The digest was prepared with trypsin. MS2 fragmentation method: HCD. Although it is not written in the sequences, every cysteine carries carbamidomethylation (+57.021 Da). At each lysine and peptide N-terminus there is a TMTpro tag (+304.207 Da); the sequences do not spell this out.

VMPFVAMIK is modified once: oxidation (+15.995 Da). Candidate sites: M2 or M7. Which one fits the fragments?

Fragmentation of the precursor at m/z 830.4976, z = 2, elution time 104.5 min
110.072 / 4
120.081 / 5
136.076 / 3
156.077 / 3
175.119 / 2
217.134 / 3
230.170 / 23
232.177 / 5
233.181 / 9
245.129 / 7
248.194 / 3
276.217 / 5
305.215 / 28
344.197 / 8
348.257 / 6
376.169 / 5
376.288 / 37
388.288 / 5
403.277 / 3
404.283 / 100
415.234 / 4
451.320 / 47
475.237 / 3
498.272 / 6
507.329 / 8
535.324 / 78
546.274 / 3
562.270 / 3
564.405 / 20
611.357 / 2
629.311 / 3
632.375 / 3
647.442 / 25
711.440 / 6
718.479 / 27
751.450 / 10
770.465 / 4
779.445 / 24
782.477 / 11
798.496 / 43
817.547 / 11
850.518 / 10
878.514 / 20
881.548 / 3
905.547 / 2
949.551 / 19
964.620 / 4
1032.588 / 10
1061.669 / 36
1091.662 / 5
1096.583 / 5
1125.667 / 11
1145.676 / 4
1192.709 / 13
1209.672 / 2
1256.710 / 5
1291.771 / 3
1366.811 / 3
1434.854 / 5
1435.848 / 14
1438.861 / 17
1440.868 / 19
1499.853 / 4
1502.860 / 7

What is seen for b2 at 535.324, b4 at 779.445 and b5 at 878.514 fits M7 and does not fit M2. The site is M7, that is, VMPFVAM(ox)IK.

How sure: confident
Marked peaks: 120.081 imm. F, 217.134 int. PF-CO, 245.129 int. PF, 305.215 intact tag, 344.197 int. PFV, 376.169 int. MPF, 376.288 a1, 404.283 b1, 415.234 int. PFVA, 451.320 y1, 475.237 int. MPFV, 507.329 a2, 535.324 b2, 562.270 int. PFVAM(ox), 564.405 y2, 632.375 b3, 647.442 y3-CH4SO, 711.440 y3, 718.479 y4-CH4SO, 751.450 a4, 779.445 b4, 782.477 y4, 798.496 precursor-CH4SO++, 817.547 y5-CH4SO, 850.518 a5, 878.514 b5, 881.548 y5, 949.551 b6, 964.620 y6-CH4SO, 1032.588 b7-CH4SO, 1061.669 y7-CH4SO, 1096.583 b7, 1125.667 y7, 1145.676 b8-CH4SO, 1192.709 y8-CH4SO, 1209.672 b8, 1256.710 y8